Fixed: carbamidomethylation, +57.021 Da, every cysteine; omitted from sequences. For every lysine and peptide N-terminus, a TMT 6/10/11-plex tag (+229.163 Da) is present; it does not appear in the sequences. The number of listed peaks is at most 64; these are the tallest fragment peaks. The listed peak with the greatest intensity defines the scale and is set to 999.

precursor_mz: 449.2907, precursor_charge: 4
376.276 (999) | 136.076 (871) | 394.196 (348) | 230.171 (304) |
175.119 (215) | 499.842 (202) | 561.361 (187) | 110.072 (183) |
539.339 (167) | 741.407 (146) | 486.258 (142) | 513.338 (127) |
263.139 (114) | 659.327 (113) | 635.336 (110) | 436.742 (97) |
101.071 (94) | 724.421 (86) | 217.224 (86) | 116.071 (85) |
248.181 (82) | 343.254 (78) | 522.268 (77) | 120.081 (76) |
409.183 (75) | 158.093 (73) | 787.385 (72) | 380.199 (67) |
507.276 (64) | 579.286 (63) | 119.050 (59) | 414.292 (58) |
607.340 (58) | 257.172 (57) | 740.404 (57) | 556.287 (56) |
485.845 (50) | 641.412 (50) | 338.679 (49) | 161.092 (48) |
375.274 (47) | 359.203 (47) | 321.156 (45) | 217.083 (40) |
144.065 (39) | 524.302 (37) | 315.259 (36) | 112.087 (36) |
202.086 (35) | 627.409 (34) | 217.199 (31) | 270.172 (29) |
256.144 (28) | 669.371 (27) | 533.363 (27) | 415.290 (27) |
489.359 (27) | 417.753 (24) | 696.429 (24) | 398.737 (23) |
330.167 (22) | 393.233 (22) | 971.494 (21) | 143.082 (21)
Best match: IIGAGKPWHK
Probability correct: 0.99
PTMs: only the fixed ones; Elemental formula: C77[13C]12H143N18[15N]3O17; Theoretical neutral mass: 1793.1284 Da; Bond coverage: 5 of 9; Protein match: Cysteine and glycine-rich protein 2 (Csrp2, Q62908); Species: Rattus norvegicus; Neutral mass: 1793.134 Da
Ions assigned: 110.072 imm. H, 230.171 whole tag, 257.172 y2++, 315.259 a1, 343.254 b1, 376.276 y1, 398.737 y4++, 499.842 b6++, 513.338 y2, 641.412 b5

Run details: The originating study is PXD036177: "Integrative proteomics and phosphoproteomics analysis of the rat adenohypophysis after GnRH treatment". The sample was prepared from Rattus norvegicus. The digest was prepared with trypsin. Run on Q Exactive HF, fragmented with HCD.